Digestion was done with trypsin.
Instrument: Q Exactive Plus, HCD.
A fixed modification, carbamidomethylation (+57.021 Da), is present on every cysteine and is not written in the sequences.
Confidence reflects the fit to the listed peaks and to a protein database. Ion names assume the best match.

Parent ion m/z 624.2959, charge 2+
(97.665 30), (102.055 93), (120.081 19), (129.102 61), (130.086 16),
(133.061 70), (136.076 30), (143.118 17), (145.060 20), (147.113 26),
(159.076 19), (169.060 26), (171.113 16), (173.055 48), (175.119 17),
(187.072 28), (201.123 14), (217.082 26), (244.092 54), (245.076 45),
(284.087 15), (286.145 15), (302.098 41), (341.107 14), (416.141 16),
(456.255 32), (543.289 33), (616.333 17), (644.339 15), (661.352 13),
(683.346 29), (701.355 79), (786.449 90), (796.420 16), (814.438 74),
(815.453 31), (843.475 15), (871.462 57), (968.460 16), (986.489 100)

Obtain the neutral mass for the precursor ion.
Result 1246.577 Da; calc: (m/z − 1.00728) × 2.

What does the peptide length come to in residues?
It has 13 residues.

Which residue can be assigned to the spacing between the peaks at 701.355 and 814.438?
The gap amounts to 113.083; the matching residue is leucine or isoleucine (L/I) at residue mass 113.084.

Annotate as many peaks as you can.
133.061 is y2 +GG, 456.255 is b4, 543.289 is b5 +S, 644.339 is b6 +T, 701.355 is b7 +G, 814.438 is b8 +L, 871.462 is b9 +G, 986.489 is b10 +D, 244.092 is y3-H2O, 416.141 is y5-H2O, 683.346 is b7-H2O, 102.055 is a1, 786.449 is a8, 143.118 is int. GL-CO, 145.060 is int. GD-CO, 159.076 is int. TG, 169.060 is int. EG-H2O, 171.113 is int. GL, 173.055 is int. GD, 187.072 is int. EG, 201.123 is int. LS, 217.082 is int. DE-CO, 245.076 is int. DE, 284.087 is int. GDE-H2O, 302.098 is int. GDE

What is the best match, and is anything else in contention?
{"ERGLSTGLGDEGG": "99%"}

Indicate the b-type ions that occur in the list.
b4, b5, b6, b7, b8, b9 and b10.

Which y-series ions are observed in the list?
y2.

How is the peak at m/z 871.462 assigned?
It is b9 at m/z 871.462: the first 9 residues (ERGLSTGLG), charge 1+.

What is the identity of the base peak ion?
m/z 986.489: b10, the first 10 residues (ERGLSTGLGD), charge 1+.